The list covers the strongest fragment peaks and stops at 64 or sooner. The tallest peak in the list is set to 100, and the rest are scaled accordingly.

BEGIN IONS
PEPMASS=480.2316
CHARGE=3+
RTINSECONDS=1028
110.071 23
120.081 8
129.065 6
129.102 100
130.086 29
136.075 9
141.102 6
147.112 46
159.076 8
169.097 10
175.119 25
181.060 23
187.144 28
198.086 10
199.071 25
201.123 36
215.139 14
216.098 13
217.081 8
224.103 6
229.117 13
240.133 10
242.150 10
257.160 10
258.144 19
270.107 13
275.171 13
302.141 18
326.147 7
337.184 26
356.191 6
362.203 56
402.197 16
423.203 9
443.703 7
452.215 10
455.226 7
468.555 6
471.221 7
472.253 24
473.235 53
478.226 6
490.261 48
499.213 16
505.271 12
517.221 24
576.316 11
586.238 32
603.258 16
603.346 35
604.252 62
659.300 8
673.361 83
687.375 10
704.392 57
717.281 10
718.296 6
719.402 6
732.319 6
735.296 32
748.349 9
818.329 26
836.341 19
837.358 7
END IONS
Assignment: KGTDDSMTLQSQK (prob. 0.99)
Molecular formula: C57H99N17O24S | Error: -2.8 ppm | Explained intensity: 62% | Backbone bonds with an ion: 9 of 12 | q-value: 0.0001 | Protein: Histone deacetylase complex subunit SAP18 (SAP18, O00422) | Taxon: Homo sapiens | Order not shown by the fragments: K1-D4
Peak assignments: 129.102 = y1-H2O, 130.086 = y1-NH3, 147.112 = y1, 159.076 = internal GT, 169.097 = b2-NH3, 187.144 = internal TL-CO, 198.086 = internal QS-H2O, 199.071 = internal TD-H2O, 215.139 = internal TL, 216.098 = internal QS, 217.081 = internal TD, 242.150 = internal LQ, 257.160 = y2-H2O, 258.144 = y2-NH3, 275.171 = y2, 362.203 = y3, 402.197 = b4, 472.253 = y4-H2O, 473.235 = y4-NH3, 490.261 = y4, 499.213 = b5-H2O, 517.221 = b5, 603.346 = y5, 604.252 = b6, 704.392 = y6, 717.281 = b7-H2O, 735.296 = b7, 818.329 = b8-H2O, 836.341 = b8

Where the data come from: The sample originates from Homo sapiens. Sample conditions: strain: A549; material: cell lysate immunoprecipitate; genotype: FGFR3 overexpression; extract: anti-FLAG immunoprecipitation. The enzyme used for digestion was trypsin. Fragment spectra were generated by HCD and measured on Orbitrap Exploris 480.